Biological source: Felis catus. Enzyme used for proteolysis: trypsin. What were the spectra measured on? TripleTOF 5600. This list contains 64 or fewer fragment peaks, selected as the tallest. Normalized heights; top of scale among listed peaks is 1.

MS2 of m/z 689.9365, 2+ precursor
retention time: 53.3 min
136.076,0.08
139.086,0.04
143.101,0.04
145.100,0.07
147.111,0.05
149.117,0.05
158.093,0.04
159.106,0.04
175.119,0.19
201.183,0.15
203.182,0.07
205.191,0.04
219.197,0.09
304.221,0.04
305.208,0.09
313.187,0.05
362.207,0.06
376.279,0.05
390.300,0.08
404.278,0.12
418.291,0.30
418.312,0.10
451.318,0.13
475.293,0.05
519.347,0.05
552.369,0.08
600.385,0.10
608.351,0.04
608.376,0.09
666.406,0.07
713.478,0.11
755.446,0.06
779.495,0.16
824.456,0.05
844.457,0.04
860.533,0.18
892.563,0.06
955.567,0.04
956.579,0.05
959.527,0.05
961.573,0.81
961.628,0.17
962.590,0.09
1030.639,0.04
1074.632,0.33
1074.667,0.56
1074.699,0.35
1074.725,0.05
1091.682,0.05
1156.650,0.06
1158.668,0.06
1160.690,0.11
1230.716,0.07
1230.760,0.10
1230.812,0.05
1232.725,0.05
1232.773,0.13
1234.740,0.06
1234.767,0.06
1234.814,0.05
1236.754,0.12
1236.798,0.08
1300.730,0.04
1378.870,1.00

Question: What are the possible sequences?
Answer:
1. [iTRAQ8plex]-ITFLLQAIR - near certain

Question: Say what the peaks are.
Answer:
y_1-NH3+ 158.093
y_1+ 175.119
internal LQA 313.187
internal TFL 362.207
a_1+ 390.300
b_1+ 418.291
internal TFLL 475.293
b_2+ 519.347
y_5+ 600.385
b_3+ 666.406
y_6+ 713.478
b_4+ 779.495
y_7+ 860.533
y_8+ 961.573
b_7-NH3+ 1074.667
b_7+ 1091.682
p+ 1378.870

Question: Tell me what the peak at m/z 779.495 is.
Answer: The signal at m/z 779.495 corresponds to b_4+, namely the first 4 residues (ITFL), charge 1+.

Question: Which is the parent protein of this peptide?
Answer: Importin N-terminal domain-containing protein (IPO5, A0ABI7YHW3), residues 60 to 68.